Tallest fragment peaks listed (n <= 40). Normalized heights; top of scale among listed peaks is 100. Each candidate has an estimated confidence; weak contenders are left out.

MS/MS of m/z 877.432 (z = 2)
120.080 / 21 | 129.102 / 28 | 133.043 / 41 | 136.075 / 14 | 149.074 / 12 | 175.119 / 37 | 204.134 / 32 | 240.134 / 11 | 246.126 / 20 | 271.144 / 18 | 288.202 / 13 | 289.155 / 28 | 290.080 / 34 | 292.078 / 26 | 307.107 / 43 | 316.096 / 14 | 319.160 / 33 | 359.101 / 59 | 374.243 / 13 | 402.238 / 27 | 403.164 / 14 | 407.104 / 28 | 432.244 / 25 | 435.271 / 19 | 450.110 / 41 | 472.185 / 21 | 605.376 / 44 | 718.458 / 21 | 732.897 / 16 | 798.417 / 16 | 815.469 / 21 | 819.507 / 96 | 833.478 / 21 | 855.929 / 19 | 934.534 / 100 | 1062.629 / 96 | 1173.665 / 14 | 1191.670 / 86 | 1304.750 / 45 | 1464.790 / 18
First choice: (+43.01)-DMC(+57.02)LEKDTLGLFLR, 99%
Modified residues: carbamylation on the N-terminus and carbamidomethylation on C3
Formula: C75H124N20O24S2
Bonds covered: 12 of 13
Source protein: U5 small nuclear ribonucleoprotein 200 kDa helicase (SNRNP200, O75643)
Neutral mass: 1752.849 Da
Order not shown by the fragments: G10-L11
Interpreted peaks: 120.080 [Imm-F], 133.043 [Imm-C(cam)], 175.119 [y1], 288.202 [y2], 290.080 [b2], 292.078 [int. MC(+57.02)], 374.243 [int. LFL], 403.164 [int. C(+57.02)LE], 435.271 [y3], 450.110 [b3], 605.376 [y5], 718.458 [y6], 732.897 [y12++], 798.417 [y13++], 819.507 [y7], 934.534 [y8], 1062.629 [y9], 1173.665 [y10-H2O], 1191.670 [y10], 1304.750 [y11], 1464.790 [y12]

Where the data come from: Taxonomy: Homo sapiens. Proteins were proteolysed with trypsin. Fragmentation = HCD.